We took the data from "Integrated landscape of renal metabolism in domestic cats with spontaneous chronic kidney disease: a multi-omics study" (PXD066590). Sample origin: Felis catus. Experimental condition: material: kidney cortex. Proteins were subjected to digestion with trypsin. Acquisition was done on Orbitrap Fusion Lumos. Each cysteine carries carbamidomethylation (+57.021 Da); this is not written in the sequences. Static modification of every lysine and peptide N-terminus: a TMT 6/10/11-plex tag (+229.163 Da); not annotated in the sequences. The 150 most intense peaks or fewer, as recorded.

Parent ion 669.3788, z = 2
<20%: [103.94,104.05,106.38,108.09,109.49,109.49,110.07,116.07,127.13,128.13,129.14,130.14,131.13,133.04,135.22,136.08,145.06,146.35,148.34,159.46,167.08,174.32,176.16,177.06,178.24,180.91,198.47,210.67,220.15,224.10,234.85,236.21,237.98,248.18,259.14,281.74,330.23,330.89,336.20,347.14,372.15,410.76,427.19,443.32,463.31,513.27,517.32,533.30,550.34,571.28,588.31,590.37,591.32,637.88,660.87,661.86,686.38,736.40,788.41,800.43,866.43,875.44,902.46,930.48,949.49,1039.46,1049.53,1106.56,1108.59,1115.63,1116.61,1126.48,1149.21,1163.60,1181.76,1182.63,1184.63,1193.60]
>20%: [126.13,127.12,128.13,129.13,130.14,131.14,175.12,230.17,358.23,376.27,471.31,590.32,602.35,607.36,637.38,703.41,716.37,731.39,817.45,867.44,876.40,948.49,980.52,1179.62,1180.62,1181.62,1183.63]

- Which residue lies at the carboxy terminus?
  Lysine, symbol K.

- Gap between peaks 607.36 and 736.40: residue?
  The step is 129.04; glutamate (E) has residue mass 129.04 and matches it.

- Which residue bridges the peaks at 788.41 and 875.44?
  A difference of 87.03 is observed; it matches serine (S), residue mass 87.03.

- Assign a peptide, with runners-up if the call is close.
  * QLMEGSSK - very strong, 99%

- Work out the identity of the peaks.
  104.05  imm M
126.13  reporter
127.12  reporter
127.13  reporter
128.13  reporter
128.13  reporter
129.13  reporter
129.14  reporter
130.14  reporter
130.14  reporter
131.13  reporter
131.14  reporter
230.17  intact tag
330.23  a1
358.23  b1
376.27  y1
443.32  a2
463.31  y2
471.31  b2
550.34  y3
590.32  y4-NH3
591.32  y4-NH3 M+1
602.35  b3
607.36  y4
660.87  precursor-NH3++
731.39  b4
736.40  y5
788.41  b5
867.44  y6
875.44  b6
980.52  y7

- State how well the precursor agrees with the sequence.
  Compared with the calculated m/z (669.3786), the error amounts to +0.3 ppm.

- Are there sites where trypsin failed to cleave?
  Missed cleavages: none.

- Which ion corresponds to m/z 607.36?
  For m/z 607.36, the assignment is y4: the last 4 residues (GSSK), charge 1+.